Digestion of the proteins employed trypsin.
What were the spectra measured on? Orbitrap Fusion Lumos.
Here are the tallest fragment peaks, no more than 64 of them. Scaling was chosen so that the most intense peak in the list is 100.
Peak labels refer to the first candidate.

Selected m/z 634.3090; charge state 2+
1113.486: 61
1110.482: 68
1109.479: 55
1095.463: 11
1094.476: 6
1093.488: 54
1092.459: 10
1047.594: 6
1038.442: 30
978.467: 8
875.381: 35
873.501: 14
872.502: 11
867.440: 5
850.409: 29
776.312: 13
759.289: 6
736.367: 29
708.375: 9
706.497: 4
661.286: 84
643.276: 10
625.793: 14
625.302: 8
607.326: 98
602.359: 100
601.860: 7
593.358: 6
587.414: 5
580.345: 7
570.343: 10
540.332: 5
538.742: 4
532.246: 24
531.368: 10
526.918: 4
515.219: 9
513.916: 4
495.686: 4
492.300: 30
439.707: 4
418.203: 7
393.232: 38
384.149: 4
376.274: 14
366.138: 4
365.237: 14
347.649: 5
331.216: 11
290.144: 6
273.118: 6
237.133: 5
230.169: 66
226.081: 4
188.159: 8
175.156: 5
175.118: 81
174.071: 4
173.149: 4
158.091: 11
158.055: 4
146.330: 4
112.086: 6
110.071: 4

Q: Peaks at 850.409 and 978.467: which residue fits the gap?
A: Spacing 128.058 -> glutamine (Q), residue mass 128.059.

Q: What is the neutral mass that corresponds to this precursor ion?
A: M = (m/z − 1.00728) × 2 = 1266.603 Da.

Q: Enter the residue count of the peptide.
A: Residues: 8.

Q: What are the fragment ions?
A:
m/z 175.118: y1 +R
m/z 290.144: y2 +D
m/z 418.203: y3 +Q
m/z 532.246: y4 +N
m/z 661.286: y5 +E
m/z 776.312: y6 +D
m/z 875.381: y7 +V
m/z 393.232: b1 +(tmt)-Y
m/z 492.300: b2 +V
m/z 607.326: b3 +D
m/z 736.367: b4 +E
m/z 850.409: b5 +N
m/z 978.467: b6 +Q
m/z 1093.488: b7 +D
m/z 158.091: y1-NH3
m/z 273.118: y2-NH3
m/z 515.219: y4-NH3
m/z 643.276: y5-H2O
m/z 759.289: y6-NH3
m/z 365.237: a1
m/z 708.375: a4
m/z 625.302: precursor-H2O(2+)
m/z 625.793: precursor-NH3(2+)
m/z 112.086: R-NH3 immonium
m/z 230.169: whole tag

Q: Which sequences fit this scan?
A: (tmt)-YVDENQDR
Match confidence: 0.99

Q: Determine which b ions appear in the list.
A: b1, b2, b3, b4, b5, b6 and b7.

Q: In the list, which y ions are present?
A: y1, y2, y3, y4, y5, y6 and y7.

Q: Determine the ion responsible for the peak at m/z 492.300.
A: Assignment for m/z 492.300: b2, i.e. the first 2 residues (YV), charge 1+.